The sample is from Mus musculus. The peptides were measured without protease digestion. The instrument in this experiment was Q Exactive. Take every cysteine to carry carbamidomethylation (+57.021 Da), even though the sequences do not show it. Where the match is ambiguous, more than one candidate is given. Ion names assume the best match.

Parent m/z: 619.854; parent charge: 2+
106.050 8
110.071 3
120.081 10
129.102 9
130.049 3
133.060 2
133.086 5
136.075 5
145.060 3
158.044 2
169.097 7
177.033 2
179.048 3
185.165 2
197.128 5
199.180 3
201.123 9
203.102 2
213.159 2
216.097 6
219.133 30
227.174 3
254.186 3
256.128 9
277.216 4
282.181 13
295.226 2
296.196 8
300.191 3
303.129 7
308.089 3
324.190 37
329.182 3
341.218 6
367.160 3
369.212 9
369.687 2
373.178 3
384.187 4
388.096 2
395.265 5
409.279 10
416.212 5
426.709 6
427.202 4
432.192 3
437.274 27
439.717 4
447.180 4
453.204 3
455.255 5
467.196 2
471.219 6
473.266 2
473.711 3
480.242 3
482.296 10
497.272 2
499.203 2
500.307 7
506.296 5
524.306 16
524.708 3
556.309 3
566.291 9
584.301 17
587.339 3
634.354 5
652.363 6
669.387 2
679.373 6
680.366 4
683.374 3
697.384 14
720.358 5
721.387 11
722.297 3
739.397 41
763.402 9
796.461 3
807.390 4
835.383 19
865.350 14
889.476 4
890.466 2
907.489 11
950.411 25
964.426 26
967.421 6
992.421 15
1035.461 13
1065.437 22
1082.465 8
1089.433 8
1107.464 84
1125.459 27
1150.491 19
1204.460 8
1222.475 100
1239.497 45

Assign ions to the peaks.
106.050: y1 +S, 219.133: y2 +L, 500.307: y5 +PAI, 587.339: y6 +S, 324.190: b3 +(-17.03)-QIV, 437.274: b4 +L, 524.306: b5 +S, 652.363: b6 +Q, 739.397: b7 +S, 907.489: b9 +PA, 201.123: y2-H2O, 482.296: y5-H2O, 697.384: y7-H2O, 506.296: b5-H2O, 634.354: b6-H2O, 721.387: b7-H2O, 889.476: b9-H2O, 890.466: b9-NH3, 197.128: a2, 296.196: a3, 409.279: a4, 256.128: internal-SPA, 282.181: internal-PAI, 300.191: internal-VLS, 303.129: internal-SQS, 329.182: internal-LSQ, 369.212: internal-SPAI, 384.187: internal-QSPA, 395.265: internal-PAIL, 416.212: internal-LSQS

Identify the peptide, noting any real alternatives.
(-17.03)-QIVLSQSPAILS
Conf.: 99%

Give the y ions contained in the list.
y1, y2, y5 and y6.